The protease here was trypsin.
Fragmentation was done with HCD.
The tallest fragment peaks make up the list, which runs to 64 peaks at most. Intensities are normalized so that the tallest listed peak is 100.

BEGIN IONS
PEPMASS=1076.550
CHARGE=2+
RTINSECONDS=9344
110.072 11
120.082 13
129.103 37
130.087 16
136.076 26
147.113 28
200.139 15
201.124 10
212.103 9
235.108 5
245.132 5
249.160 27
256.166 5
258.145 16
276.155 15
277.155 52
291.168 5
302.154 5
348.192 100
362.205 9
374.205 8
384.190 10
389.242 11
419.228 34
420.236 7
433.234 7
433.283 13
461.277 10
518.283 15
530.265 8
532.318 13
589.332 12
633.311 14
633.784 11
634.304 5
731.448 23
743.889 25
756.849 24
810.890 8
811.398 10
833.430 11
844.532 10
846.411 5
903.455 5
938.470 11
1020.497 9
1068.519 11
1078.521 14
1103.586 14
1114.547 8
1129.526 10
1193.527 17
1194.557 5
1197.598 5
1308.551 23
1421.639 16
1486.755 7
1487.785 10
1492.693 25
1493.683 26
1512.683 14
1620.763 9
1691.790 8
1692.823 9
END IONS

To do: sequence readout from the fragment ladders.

The precursor ion at m/z 1076.550 carries charge 2+, so its neutral mass is 2151.085 Da.

The y series goes from the C-terminus, and its starting value is water plus a proton (19.018):
y1 147.113: +128.095 = K
y2 276.155: +129.042 = E
y3 389.242: +113.087 = L/I
y4 518.283: +129.041 = E
y5 633.311: +115.028 = D
y7 833.430: +200.119 = a mass that would fit L/I + S, or T + V
y9 1078.521: +245.091 = a mass that would fit M + N
y 1421.639: +343.118 = a gap, not read here
y 1492.693: +71.054 = A
The gap from the last y ion to the whole peptide (MH+) is 659.40, which corresponds to a gap, not read here

The b series is read from the N-terminus and starts from a proton (1.007):
b2 277.155: +276.148 = a mass that would fit L/I + Y
b3 348.192: +71.037 = A
b4 461.277: +113.085 = L/I
b5 532.318: +71.041 = A
b7 731.448: +199.130 = a mass that would fit A + K
b8 844.532: +113.084 = L/I

The complement of y 1492.693 lies 128.09 from b 532.318: K
The complement of y 1078.521 lies 230.05 from b 844.532: possibly D + D

Putting the steps together: <276.148>ALAKAL<230.05><245.091><200.119>DELEK. This is not a full sequence. Leu and Ile weigh the same, so both are written L.

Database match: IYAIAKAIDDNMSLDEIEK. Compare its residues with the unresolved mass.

Gap 276.148 -> IY (276.147)
Gap 230.05 -> DD (230.054)
Gap 245.091 -> NM (245.083)
Gap 200.119 -> SL (200.116)
The whole peptide comes to 2151.077 Da, against 2151.085 measured.

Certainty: high
Identified fragments: 129.103 [y1-H2O], 130.087 [y1-NH3], 136.076 [immonium Y], 147.113 [y1], 200.139 [internal AK], 201.124 [internal SL], 235.108 [internal YA], 249.160 [a2], 256.166 [internal AIA], 258.145 [y2-H2O], 276.155 [y2], 277.155 [b2], 348.192 [b3], 389.242 [y3], 419.228 [internal YAIA], 433.283 [a4], 461.277 [b4], 518.283 [y4], 532.318 [b5], 633.311 [y5], 731.448 [b7], 810.890 [y14 2+], 811.398 [y14 2+ isotope], 833.430 [y7], 844.532 [b8], 846.411 [y15 2+], 938.470 [y17 2+], 1078.521 [y9], 1193.527 [y10], 1308.551 [y11], 1421.639 [y12], 1492.693 [y13], 1620.763 [y14], 1691.790 [y15]